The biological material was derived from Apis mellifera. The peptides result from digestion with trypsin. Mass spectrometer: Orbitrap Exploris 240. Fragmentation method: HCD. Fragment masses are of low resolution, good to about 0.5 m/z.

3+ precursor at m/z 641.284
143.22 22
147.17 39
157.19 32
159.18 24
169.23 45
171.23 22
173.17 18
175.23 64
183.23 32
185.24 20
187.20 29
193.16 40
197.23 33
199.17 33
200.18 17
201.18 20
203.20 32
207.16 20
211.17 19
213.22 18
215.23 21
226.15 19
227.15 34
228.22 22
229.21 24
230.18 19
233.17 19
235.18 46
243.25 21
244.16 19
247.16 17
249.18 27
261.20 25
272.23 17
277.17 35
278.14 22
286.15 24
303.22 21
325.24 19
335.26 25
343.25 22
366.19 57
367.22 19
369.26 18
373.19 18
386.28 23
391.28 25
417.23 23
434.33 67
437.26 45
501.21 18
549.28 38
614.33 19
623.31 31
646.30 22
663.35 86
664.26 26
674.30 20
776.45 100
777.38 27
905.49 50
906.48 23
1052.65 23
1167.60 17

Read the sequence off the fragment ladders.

The precursor at m/z 641.284, charge 3+, has a neutral mass of 1920.830 Da.

With water plus a proton (19.018) as the starting point, the y ladder from the C-terminus reads:
y1 175.23: +156.21 = R
y2 303.22: +127.99 = K/Q
y3 434.33: +131.11 = M
y4 549.28: +114.95 = D
y5 663.35: +114.07 = N
y6 776.45: +113.10 = L/I
y7 905.49: +129.04 = E
y8 1052.65: +147.16 = F
MH+ minus the last y ion: 869.19 = an unread stretch

Beginning at a proton (1.007), read the b ions from the N-terminus:
b2 203.20: +202.19 = a gap, perhaps A + M, or C + V, or D + S, or T + T
b3 366.19: +162.99 = Y
b4 437.26: +71.07 = A

From b 437.26, y 1052.65 and the neutral mass: 432.93 = an unread stretch

Reading, N- to C-terminus: <gap 202.19>YA<gap 432.93>FELNDM(K/Q)R (unresolved stretches are given as masses). L is written for L/I.

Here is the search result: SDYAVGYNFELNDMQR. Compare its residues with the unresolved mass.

Gap 202.19 -> SD (202.059)
Gap 432.93 -> VGYN (433.196)
Calculated mass 1920.831 Da; observed 1920.830 Da.

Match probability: 99%
Labelled peaks: 157.19: y1-H2O, 175.23: y1, 203.20: b2, 303.22: y2, 366.19: b3, 367.22: b3 isotope, 417.23: y3-NH3, 434.33: y3, 437.26: b4, 549.28: y4, 646.30: y5-NH3, 663.35: y5, 664.26: y5 isotope, 776.45: y6, 777.38: y6 isotope, 905.49: y7, 906.48: y7 isotope, 1052.65: y8